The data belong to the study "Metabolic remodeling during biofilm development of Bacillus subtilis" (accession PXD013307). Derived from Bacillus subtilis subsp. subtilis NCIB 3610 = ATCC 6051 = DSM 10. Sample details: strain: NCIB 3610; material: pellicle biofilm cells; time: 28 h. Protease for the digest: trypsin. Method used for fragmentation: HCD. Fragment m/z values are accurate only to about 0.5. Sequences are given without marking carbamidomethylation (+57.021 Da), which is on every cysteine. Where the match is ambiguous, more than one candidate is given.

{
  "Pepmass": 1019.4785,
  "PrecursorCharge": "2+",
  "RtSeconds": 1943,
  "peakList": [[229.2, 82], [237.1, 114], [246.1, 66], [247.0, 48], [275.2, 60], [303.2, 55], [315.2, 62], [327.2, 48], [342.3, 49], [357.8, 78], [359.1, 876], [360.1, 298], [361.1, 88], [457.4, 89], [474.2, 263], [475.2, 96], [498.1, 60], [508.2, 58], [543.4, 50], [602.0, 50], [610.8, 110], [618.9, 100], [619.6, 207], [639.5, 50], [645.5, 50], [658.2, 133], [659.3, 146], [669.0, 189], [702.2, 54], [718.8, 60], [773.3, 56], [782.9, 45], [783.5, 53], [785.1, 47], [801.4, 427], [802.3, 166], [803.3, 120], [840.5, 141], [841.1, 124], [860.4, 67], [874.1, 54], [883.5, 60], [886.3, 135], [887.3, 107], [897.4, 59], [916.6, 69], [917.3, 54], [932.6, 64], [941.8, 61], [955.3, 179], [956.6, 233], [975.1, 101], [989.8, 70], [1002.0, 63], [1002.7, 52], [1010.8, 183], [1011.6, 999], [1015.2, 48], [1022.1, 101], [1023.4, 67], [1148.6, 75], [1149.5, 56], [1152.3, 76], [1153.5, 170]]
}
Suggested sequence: RYYGGCEHVDVVEDIAR
Estimated probability: 0.99
Elemental formula: C87H132N26O29S | Precursor error: +2.5 ppm | Explained intensity: 39% | Bonds covered: 8 of 16 | Species: Bacillus subtilis
Ions assigned: 229.2 is y2-NH3, 246.1 is y2, 303.2 is b2-NH3, 359.1 is y3, 360.1 is y3 iso1, 474.2 is y4, 475.2 is y4 iso1, 508.2 is y9++, 669.0 is b11++, 702.2 is y6, 801.4 is y7, 802.3 is y7 iso1, 840.5 is b14++, 886.3 is b7, 916.6 is y8, 1010.8 is parent-H2O++